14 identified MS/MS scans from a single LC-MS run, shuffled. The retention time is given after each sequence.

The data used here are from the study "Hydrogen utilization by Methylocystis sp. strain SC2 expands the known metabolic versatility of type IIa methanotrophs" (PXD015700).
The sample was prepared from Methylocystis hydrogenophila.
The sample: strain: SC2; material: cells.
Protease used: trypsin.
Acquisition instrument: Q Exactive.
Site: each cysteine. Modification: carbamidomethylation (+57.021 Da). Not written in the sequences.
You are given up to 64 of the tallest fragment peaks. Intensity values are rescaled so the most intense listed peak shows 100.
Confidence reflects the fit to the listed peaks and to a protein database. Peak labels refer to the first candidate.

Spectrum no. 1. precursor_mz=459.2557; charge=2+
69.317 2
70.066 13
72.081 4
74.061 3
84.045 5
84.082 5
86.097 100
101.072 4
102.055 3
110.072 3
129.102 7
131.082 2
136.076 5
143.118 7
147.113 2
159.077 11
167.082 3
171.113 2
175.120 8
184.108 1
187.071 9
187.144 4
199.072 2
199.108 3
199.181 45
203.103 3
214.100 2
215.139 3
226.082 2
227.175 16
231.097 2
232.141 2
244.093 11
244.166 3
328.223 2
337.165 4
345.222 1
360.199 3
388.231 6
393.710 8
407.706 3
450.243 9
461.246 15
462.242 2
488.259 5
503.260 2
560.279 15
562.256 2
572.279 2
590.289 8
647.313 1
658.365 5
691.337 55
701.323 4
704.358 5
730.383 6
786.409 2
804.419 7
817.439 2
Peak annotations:
y1 +R	175.120
y2 +G	232.141
y3 +Q	360.199
y4 +T	461.246
y5 +E	590.289
y6 +T	691.337
y7 +L	804.419
b2 +LL	227.175
b3 +T	328.223
y5-H2O	572.279
y6-H2O²⁺	337.165
y7-H2O	786.409
y7-H2O²⁺	393.710
a2	199.181
internal LT-CO	187.144
internal TE-CO	203.103
internal LT	215.139
internal TE	231.097
imm(T)	74.061
imm(E-H2O)	84.045
imm(L/I)	86.097
imm(Q)	101.072
imm(E)	102.055
Suggested sequence: LLTETQGR (high, 99%)
RT (min): 21.9

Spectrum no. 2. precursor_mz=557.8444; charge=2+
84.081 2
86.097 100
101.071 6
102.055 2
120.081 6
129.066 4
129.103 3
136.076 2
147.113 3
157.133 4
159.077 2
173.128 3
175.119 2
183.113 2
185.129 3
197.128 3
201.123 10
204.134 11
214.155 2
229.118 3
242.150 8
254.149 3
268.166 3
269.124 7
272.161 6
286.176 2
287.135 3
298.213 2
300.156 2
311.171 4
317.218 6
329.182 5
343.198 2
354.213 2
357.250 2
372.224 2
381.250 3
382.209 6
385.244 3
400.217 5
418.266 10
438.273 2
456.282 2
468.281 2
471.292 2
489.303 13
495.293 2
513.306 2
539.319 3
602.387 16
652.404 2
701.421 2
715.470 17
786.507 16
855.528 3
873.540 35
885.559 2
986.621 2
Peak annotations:
y1 +K	147.113
y2 +G	204.134
y3 +L	317.218
y4 +T	418.266
y5 +A	489.303
y6 +L	602.387
y7 +L	715.470
y8 +A	786.507
y9 +S	873.540
y10 +I	986.621
b2 +GA	129.066
b3 +I	242.150
b4 +S	329.182
b5 +A	400.217
b6 +L	513.306
y1-H2O	129.103
y5-H2O	471.292
y8-NH3²⁺	385.244
y9-H2O	855.528
b4-H2O	311.171
b5-H2O	382.209
b6-H2O	495.293
a2	101.071
a3	214.155
a5	372.224
internal AI-CO	157.133
internal SA	159.077
internal IS-CO	173.128
internal IS-H2O	183.113
internal AI	185.129
internal IS	201.123
internal AIS-H2O	254.149
internal LAT-H2O	268.166
internal AIS	272.161
internal LAT	286.176
internal ALL	298.213
internal AISA	343.198
imm(K-NH3)	84.081
imm(L/I)	86.097
Suggested sequence: GAISALLATLGK (high, 99%)
RT (min): 102.2

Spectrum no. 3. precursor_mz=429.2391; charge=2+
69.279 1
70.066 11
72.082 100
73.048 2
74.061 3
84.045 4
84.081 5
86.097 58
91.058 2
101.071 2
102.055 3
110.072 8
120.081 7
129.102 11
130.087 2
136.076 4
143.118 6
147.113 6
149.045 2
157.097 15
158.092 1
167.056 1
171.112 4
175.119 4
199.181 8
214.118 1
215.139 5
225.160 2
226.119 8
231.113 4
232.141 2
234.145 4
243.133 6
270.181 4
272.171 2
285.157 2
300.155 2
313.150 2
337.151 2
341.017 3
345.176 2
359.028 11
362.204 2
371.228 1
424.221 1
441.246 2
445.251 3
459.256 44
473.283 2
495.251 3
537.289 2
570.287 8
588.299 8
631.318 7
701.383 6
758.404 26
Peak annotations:
y1 +K	147.113
y2 +S	234.145
y3 +Q	362.204
y4 +P	459.256
y5 +E	588.299
y6 +L	701.383
y7 +G	758.404
b2 +VG	157.097
b3 +L	270.181
y1-NH3	130.087
y3-NH3	345.176
y4-H2O	441.246
y5-H2O	570.287
a2	129.102
internal GL-CO	143.118
internal GL	171.112
internal LE-CO	215.139
internal PQ	226.119
internal LE	243.133
internal GLE	300.155
internal PQS	313.150
imm(P)	70.066
imm(V)	72.082
imm(E-H2O)	84.045
imm(K-NH3)	84.081
imm(L/I)	86.097
imm(Q)	101.071
imm(E)	102.055
Suggested sequence: VGLEPQSK (high, 99%)
RT (min): 22.3

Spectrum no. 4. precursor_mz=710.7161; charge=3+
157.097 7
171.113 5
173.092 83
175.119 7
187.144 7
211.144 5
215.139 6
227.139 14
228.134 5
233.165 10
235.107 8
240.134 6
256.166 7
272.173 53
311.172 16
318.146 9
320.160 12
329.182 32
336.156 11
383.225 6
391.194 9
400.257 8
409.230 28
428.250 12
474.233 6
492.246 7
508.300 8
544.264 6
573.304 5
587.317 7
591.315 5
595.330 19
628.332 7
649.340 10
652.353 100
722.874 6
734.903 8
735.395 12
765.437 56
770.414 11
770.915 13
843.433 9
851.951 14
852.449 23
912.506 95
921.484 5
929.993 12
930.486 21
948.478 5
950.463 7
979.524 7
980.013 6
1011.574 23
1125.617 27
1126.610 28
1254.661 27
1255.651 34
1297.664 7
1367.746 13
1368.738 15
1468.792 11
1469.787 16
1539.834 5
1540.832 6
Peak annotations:
y1 +R	175.119
y2 +P	272.173
y3 +H	409.230
y4 +V	508.300
y5 +S	595.330
y6 +G	652.353
y7 +L	765.437
y7²⁺	383.225
y8 +F	912.506
y9 +V	1011.574
y10 +N	1125.617
y11 +E	1254.661
y12 +L	1367.746
y13 +T	1468.792
y13²⁺	734.903
y14 +A	1539.834
y14²⁺	770.414
y15²⁺ +Y	851.951
y18²⁺ +VGV	979.524
b2 +TA	173.092
b4 +VG	329.182
b5 +V	428.250
b6 +Y	591.315
b18²⁺	929.993
y15-NH3²⁺	843.433
b4-H2O	311.172
b6-H2O	573.304
b18-NH3²⁺	921.484
a5	400.257
internal VG	157.097
internal AV	171.113
internal TL-CO	187.144
internal TL	215.139
internal AVG	228.134
internal YA	235.107
internal VGV	256.166
internal YAT-H2O	318.146
internal GVY	320.160
internal YAT	336.156
y14²⁺ 13C	770.915
y15²⁺ 13C	852.449
b18²⁺ 13C	930.486
y10 13C	1126.610
y12 13C	1368.738
y13 13C	1469.787
y14 13C	1540.832
Suggested sequence: TAVGVYATLENVFLGSVHPR (high, 99%)
RT (min): 115.9

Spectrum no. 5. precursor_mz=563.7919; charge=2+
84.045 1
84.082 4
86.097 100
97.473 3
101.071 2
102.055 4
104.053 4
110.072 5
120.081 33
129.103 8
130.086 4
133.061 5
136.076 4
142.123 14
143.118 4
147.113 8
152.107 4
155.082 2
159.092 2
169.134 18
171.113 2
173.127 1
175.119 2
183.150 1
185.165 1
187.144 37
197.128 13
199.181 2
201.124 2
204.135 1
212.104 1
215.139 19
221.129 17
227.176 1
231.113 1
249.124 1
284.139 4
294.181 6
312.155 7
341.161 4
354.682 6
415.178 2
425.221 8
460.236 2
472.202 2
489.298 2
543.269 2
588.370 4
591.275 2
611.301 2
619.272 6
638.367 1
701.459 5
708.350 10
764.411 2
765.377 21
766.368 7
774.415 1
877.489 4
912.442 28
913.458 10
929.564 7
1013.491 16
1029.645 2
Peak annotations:
y1 +K	147.113
y2 +F	294.181
y3 +M	425.221
y4 +W	611.301
y5 +P	708.350
y5²⁺	354.682
y6 +G	765.377
y7 +F	912.442
y8 +T	1013.491
b2 +IT	215.139
y1-H2O	129.103
y1-NH3	130.086
b2-H2O	197.128
a2	187.144
internal GP	155.082
internal TF-CO	221.129
internal TF-H2O	231.113
internal TF	249.124
internal PW	284.139
internal GPW	341.161
internal PWM	415.178
internal GPWM	472.202
imm(K-NH3)	84.082
imm(L/I)	86.097
imm(M)	104.053
imm(F)	120.081
imm(W)	159.092
Suggested sequence: ITFGPWMFK (high, 99%)
RT (min): 99.2

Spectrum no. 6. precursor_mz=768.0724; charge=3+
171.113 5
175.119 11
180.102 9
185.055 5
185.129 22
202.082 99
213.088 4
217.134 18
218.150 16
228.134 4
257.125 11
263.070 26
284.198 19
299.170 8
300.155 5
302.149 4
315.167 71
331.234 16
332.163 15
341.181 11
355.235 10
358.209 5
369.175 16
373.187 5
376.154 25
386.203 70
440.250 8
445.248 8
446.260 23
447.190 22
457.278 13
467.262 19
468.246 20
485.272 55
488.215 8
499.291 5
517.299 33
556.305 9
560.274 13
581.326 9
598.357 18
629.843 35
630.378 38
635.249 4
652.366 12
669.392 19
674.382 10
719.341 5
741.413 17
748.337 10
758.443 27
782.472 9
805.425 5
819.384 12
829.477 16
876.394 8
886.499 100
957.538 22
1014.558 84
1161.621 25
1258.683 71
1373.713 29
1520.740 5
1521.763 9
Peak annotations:
y2 +AK	218.150
y3 +L	331.234
y4 +D	446.260
y5 +A	517.299
y6 +L	630.378
y7 +Q	758.443
y8 +A	829.477
y9 +G	886.499
y10 +A	957.538
y11 +G	1014.558
y12 +F	1161.621
y13 +P	1258.683
y13²⁺	629.843
y14 +D	1373.713
y15 +M[+15.9949]	1520.740
b2 +SN	202.082
b3 +L	315.167
b4 +A	386.203
b5 +V	485.272
b6 +I	598.357
b7 +A	669.392
b8 +I	782.472
y5-H2O	499.291
y7-NH3	741.413
b2-NH3	185.055
b4-NH3	369.175
b5-H2O	467.262
b5-NH3	468.246
b7-NH3	652.366
a4	358.209
a5	457.278
internal AV	171.113
internal LA	185.129
internal DP	213.088
internal NL	228.134
internal GAQ	257.125
internal M[+15.9949]D	263.070
internal LAV	284.198
internal NLA	299.170
internal LAD	300.155
internal PFG	302.149
internal AIM[+15.9949]	332.163
internal AVIA	355.235
internal PFGA	373.187
internal IM[+15.9949]D	376.154
internal IAIM[+15.9949]	445.248
internal AIM[+15.9949]D	447.190
Suggested sequence: SNLAVIAIM[+15.9949]DPFGAGAQLADLAK (high, 99%)
RT (min): 116.2

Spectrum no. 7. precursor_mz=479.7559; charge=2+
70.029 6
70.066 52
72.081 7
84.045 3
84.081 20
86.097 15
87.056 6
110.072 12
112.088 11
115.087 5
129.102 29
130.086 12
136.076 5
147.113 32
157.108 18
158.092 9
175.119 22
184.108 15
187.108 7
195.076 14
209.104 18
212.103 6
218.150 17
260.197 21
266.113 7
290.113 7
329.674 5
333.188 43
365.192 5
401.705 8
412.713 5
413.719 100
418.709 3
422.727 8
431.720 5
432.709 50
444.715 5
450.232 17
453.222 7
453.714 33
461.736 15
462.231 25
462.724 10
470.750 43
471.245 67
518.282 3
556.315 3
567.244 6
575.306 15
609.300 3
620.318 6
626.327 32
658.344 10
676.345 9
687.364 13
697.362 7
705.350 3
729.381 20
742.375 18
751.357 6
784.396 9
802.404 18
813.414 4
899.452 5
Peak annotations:
y1 +R	175.119
y3 +AS	333.188
y7	705.350
y8 +P	802.404
y8²⁺	401.705
b6	626.327
b7 +A	697.362
b8 +S	784.396
y1-H2O	157.108
y1-NH3	158.092
b6-NH3	609.300
p-H2O²⁺	470.750
p-NH3²⁺	471.245
imm(P)	70.066
imm(L/I)	86.097
imm(R-NH3)	112.088
Suggested sequence: RPGLSDASR (high, 98%)
RT (min): 13.0

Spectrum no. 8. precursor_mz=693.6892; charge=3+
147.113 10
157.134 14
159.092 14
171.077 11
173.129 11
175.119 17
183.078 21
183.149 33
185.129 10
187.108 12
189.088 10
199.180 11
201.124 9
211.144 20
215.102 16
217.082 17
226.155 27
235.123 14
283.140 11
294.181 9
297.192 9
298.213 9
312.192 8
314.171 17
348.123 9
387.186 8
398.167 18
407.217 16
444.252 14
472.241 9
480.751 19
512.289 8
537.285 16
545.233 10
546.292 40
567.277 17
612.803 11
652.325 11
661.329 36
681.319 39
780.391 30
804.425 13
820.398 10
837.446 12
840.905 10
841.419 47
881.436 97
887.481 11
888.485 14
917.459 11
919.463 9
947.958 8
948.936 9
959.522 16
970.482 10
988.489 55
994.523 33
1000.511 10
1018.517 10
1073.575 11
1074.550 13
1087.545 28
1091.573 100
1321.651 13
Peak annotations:
y1 +K	147.113
y4 +YQE	567.277
y5 +N	681.319
y6 +V	780.391
y7 +T	881.436
y8 +L	994.523
y9 +P	1091.573
y9²⁺	546.292
b3 +APK	297.192
b8	841.419
b9 +F	988.489
y3-NH3	387.186
y9-H2O	1073.575
y9-NH3	1074.550
y9-H2O²⁺	537.285
b9-H2O	970.482
internal TV-CO	173.129
internal PL-CO	183.149
internal TV	201.124
internal PL	211.144
internal PK	226.155
internal PGQ	283.140
internal PLT-H2O	294.181
internal PLT	312.192
internal PGQD	398.167
internal PGQDF	545.233
Suggested sequence: APKPGQDFFPLTVNYQEK (high, 99%)
RT (min): 76.1

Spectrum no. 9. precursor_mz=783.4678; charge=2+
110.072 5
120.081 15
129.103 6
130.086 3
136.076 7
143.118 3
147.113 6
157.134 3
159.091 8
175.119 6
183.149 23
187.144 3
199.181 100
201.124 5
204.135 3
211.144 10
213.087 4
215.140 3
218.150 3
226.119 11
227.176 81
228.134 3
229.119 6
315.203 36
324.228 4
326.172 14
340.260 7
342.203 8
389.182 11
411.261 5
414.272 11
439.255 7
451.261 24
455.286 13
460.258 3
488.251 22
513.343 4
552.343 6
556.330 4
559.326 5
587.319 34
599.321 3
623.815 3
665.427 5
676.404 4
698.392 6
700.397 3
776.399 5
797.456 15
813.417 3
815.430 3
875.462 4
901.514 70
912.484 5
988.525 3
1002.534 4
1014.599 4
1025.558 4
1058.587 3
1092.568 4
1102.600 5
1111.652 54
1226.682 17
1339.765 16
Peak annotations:
y1 +K	147.113
y2 +A	218.150
y3 +P	315.203
y4 +V	414.272
y5 +V	513.343
y6 +Y	676.404
y8 +PQ	901.514
y8²⁺	451.261
y9 +I	1014.599
y10 +P	1111.652
y10²⁺	556.330
y11 +D	1226.682
y12 +L	1339.765
b2 +LI	227.176
b3 +L	340.260
b4 +D	455.286
b5 +P	552.343
b6 +I	665.427
y1-H2O	129.103
y1-NH3	130.086
y2-NH3	201.124
a2	199.181
internal PI-CO	183.149
internal PI	211.144
internal DP	213.087
internal PQ	226.119
internal LD	229.119
internal LDP	326.172
internal ILD	342.203
internal PQY	389.182
internal ILDP	439.255
internal PQYV	488.251
internal PQYVV	587.319
internal PIPQY	599.321
internal PIPQYV	698.392
imm(Y)	136.076
Suggested sequence: LILDPIPQYVVPAK (high, 99%)
RT (min): 94.9

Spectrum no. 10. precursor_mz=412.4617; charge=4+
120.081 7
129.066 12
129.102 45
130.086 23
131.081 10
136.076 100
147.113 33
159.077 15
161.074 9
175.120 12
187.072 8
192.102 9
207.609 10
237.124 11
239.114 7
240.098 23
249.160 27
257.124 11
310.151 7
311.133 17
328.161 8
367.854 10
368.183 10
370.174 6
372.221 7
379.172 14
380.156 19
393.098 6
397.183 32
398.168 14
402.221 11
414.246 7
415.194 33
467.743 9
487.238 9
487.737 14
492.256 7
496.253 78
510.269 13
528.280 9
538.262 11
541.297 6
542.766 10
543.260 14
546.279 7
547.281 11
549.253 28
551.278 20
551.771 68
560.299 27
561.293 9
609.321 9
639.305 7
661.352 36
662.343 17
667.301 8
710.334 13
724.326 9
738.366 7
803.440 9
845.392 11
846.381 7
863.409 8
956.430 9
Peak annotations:
y1 +K	147.113
y6	803.440
y6²⁺	402.221
y7²⁺ +M	467.743
y8²⁺ +G	496.253
b2 +QQ	257.124
b3 +A	328.161
b4 +S	415.194
b5 +I	528.280
y1-H2O	129.102
y1-NH3	130.086
y3-NH3	372.221
y8-NH3²⁺	487.737
y9-H2O²⁺	551.278
y9-NH3²⁺	551.771
b2-H2O	239.114
b2-NH3	240.098
b3-H2O	310.151
b3-NH3	311.133
b4-H2O	397.183
b4-NH3	398.168
b5-H2O	510.269
b6-NH3	639.305
internal AS-CO	131.081
internal AS	159.077
Suggested sequence: QQASIQGMEERNKK (high, 99%)
RT (min): 17.7

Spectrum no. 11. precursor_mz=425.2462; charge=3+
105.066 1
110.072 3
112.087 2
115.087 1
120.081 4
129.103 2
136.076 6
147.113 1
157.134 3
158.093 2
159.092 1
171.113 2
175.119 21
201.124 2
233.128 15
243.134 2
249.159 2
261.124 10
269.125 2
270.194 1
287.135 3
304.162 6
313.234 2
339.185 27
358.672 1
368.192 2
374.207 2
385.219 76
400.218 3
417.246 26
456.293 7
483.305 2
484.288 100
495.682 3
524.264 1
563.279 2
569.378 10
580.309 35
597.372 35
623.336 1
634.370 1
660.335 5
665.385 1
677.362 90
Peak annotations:
y1 +R	175.119
y2 +E	304.162
y3 +L	417.246
y4 +Y	580.309
y5 +P	677.362
y5²⁺	339.185
b2 +RL	270.194
b3 +D	385.219
b4 +V	484.288
b5 +L	597.372
y1-NH3	158.093
y2-NH3	287.135
y3-NH3	400.218
y4-NH3	563.279
y5-NH3	660.335
b3-NH3	368.192
a4	456.293
a5	569.378
internal PY-CO	233.128
internal LE	243.134
internal PY	261.124
internal LPY	374.207
imm(R-NH3)	112.087
imm(Y)	136.076
Suggested sequence: RLDVLPYLER (high, 99%)
RT (min): 72.9

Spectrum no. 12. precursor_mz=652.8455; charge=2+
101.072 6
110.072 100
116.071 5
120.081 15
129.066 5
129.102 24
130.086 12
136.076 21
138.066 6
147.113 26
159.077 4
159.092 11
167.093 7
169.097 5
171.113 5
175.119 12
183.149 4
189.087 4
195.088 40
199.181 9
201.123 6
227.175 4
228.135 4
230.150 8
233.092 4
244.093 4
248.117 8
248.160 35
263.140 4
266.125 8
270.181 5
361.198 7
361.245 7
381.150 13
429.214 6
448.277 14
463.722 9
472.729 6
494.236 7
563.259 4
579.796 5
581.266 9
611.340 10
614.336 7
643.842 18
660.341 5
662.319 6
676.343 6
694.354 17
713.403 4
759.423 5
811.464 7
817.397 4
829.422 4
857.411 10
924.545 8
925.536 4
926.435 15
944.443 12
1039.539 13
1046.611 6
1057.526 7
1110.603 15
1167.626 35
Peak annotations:
y1 +K	147.113
y2 +T	248.160
y3 +L	361.245
y4 +S	448.277
y5 +Y	611.340
y7 +SL	811.464
y8 +L	924.545
y10 +AD	1110.603
y11 +G	1167.626
b2 +HG	195.088
b3 +A	266.125
b4 +D	381.150
b5 +L	494.236
b6 +S	581.266
b7 +L	694.354
b8 +Y	857.411
b8²⁺	429.214
b9 +S	944.443
b9²⁺	472.729
b10 +L	1057.526
b11²⁺ +T	579.796
y1-H2O	129.102
y1-NH3	130.086
y2-H2O	230.150
b3-H2O	248.117
b6-H2O	563.259
b7-H2O	676.343
b9-H2O	926.435
b9-H2O²⁺	463.722
b10-H2O	1039.539
a2	167.093
a8	829.422
p-H2O²⁺	643.842
internal GA-CO	101.072
internal GA	129.066
internal LS	201.123
internal GAD	244.093
imm(H)	110.072
imm(Y)	136.076
Suggested sequence: HGADLSLYSLTK (high, 99%)
RT (min): 60.6

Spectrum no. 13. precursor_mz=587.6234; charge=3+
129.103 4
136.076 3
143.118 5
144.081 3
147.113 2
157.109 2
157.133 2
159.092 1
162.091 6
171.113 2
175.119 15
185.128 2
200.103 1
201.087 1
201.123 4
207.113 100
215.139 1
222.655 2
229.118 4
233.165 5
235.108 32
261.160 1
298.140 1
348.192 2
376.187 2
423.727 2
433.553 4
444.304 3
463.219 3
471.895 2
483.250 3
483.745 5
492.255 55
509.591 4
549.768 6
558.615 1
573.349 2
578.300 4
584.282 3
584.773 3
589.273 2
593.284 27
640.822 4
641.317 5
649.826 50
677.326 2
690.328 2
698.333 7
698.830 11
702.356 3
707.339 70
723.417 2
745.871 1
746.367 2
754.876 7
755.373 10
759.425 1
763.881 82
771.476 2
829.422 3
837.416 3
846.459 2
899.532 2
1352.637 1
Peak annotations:
y1 +R	175.119
y3 +LR	444.304
y3²⁺	222.655
y4 +E	573.349
y7²⁺ +SGE	423.727
y8²⁺ +H	492.255
y9²⁺ +D	549.768
y10²⁺ +S	593.284
y11²⁺ +L	649.826
y12²⁺ +D	707.339
y12³⁺	471.895
y13²⁺ +L	763.881
y13³⁺	509.591
y14²⁺ +F	837.416
y14³⁺	558.615
b2 +SF	235.108
b3 +L	348.192
b4 +D	463.219
y1-H2O	157.109
y7-NH3	829.422
y8-H2O²⁺	483.250
y8-NH3²⁺	483.745
y10-H2O²⁺	584.282
y10-NH3²⁺	584.773
y11-H2O²⁺	640.822
y11-NH3²⁺	641.317
y12-H2O²⁺	698.333
y12-NH3²⁺	698.830
y13-H2O²⁺	754.876
y13-NH3²⁺	755.373
a2	207.113
internal LS	201.123
internal LD	229.118
internal FL-CO	233.165
internal FL	261.160
internal FLD	376.187
Suggested sequence: SFLDLSDHSGEELRR (high, 99%)
RT (min): 56.4

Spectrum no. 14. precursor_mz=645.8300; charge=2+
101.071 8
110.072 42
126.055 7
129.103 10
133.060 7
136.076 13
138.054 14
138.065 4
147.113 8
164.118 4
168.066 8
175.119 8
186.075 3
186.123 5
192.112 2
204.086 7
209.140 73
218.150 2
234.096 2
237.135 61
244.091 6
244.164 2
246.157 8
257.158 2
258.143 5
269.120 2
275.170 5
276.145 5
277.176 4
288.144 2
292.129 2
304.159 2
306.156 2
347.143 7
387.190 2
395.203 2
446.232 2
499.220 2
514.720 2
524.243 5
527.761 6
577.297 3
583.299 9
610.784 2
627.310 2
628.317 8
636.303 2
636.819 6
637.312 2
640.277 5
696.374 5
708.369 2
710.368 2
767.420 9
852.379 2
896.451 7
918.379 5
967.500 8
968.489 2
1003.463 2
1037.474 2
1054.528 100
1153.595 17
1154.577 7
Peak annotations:
y1 +R	175.119
y2 +A	246.157
y4 +AE	446.232
y5 +H	583.299
y6 +L	696.374
y7 +A	767.420
y8 +E	896.451
y9 +A	967.500
y10 +S	1054.528
y10²⁺	527.761
y11 +V	1153.595
y11²⁺	577.297
b2 +HV	237.135
b4 +SA	395.203
b5 +E	524.243
b7 +AL	708.369
b3-H2O	306.156
a2	209.140
p-H2O²⁺	636.819
p-NH3²⁺	637.312
internal VSA	258.143
internal VSAE	387.190
imm(H)	110.072
Suggested sequence: HVSAEALHAEAR (high, 99%)
RT (min): 19.3